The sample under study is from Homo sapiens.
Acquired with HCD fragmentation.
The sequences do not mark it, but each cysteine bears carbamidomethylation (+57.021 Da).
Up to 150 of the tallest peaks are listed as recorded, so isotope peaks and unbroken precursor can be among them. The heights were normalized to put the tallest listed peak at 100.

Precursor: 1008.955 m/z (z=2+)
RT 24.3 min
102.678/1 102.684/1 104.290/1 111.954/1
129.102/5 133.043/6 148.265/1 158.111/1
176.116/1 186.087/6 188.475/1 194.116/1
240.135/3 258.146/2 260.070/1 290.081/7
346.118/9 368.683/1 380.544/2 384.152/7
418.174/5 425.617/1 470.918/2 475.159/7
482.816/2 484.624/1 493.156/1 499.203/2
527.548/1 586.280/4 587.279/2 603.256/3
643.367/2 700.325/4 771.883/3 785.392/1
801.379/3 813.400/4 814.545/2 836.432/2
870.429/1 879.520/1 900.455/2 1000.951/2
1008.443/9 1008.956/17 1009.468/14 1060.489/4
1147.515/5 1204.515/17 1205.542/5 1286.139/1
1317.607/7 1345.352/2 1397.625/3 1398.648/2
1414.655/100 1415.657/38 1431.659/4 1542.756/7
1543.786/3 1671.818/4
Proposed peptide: NACEKPIGSCVTNPCGPR [0.99]
Modified residues: only the fixed ones | Elemental formula: C80H133N27O28S3 | Calculated monoisotopic mass: 2015.8976 Da | Bonds covered: 11 of 17 | Source protein: Keratin, type I cuticular Ha3-II (KRT33B, Q14525) | Species: Homo sapiens | Neutral mass: 2015.895 Da
Annotation:
y13 1414.655
y13+i 1415.657
p^2 1008.956
y11 1204.515
b3 346.118
b4 475.159
y14 1542.756
b12 1317.607
internal CE 290.081
imm. C(cam) 133.043
b2 186.087
y10 1147.515
y15 1671.818
y5 586.280
b7 813.400
b13 1431.659
y6 700.325
y9 1060.489
y7 801.379
internal EK-H2O 240.135
b5 603.256
y14^2 771.883
y13-NH3 1397.625
internal EK 258.146
y5+i 587.279
y8 900.455
b8 870.429